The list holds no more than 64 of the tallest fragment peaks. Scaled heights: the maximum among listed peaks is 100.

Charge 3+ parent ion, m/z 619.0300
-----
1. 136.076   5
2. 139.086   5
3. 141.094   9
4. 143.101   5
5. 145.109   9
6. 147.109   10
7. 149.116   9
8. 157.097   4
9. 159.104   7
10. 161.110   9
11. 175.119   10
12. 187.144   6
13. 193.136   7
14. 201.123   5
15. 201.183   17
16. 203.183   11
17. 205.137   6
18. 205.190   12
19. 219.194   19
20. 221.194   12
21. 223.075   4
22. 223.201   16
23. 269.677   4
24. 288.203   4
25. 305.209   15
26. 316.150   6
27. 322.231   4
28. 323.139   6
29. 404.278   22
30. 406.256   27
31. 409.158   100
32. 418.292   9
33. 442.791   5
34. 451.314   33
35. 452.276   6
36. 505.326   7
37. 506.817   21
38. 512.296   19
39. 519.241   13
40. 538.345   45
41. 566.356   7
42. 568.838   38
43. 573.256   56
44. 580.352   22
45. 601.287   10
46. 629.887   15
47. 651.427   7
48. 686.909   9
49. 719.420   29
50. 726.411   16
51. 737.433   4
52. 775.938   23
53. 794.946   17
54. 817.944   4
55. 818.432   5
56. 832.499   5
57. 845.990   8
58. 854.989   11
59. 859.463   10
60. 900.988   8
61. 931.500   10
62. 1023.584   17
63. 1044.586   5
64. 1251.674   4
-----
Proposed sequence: [iTRAQ8plex]-VTVDLPDFK[iTRAQ8plex]GR
ID confidence: near certain, 99%
Modified residues: an iTRAQ 8-plex tag on the N-terminus and an iTRAQ 8-plex tag on K9 | Chemical formula: C70[13C]14H139N21[15N]2O23 | Protein: AAA+ ATPase domain-containing protein (PHATRDRAFT_17504, B7FPI1) | Observed mass: 1854.068 Da | Stretches of unproven order: V3-D4, P6-D7, F8-G10
Peaks accounted for: 175.119 [y1]; 305.209 [whole tag]; 316.150 [internal TVD]; 404.278 [b1]; 406.256 [y4^2+]; 505.326 [b2]; 512.296 [y6^2+]; 568.838 [y7^2+]; 719.420 [b4]; 726.411 [y10^2+]; 832.499 [b5]; 1023.584 [y6]; 1044.586 [b7]

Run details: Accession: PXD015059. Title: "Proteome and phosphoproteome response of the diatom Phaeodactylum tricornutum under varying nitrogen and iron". The sample was taken from Phaeodactylum tricornutum. Sample conditions: material: cells. Proteins were digested with trypsin. The peptides were measured on LTQ Orbitrap Velos.